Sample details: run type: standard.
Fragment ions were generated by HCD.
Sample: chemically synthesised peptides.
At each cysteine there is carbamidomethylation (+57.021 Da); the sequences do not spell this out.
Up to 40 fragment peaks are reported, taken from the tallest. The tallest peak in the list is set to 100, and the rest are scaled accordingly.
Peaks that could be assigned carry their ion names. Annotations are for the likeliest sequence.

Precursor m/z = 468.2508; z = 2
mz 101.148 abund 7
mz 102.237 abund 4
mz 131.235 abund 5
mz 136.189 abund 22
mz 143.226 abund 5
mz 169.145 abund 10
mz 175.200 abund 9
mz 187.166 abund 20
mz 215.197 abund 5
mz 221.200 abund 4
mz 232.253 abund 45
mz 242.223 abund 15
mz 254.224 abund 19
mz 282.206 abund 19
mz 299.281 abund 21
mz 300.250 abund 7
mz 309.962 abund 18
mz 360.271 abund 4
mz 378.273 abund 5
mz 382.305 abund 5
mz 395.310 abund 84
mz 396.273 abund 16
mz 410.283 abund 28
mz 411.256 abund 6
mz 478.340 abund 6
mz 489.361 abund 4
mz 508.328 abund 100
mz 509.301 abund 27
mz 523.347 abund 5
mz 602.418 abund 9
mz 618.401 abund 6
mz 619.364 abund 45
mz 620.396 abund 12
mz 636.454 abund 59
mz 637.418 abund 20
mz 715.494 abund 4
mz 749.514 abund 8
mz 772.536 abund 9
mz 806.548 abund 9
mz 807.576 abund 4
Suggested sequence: EGLQLYGR
Confidence: low, 60%
Next best: none of these, low, 40%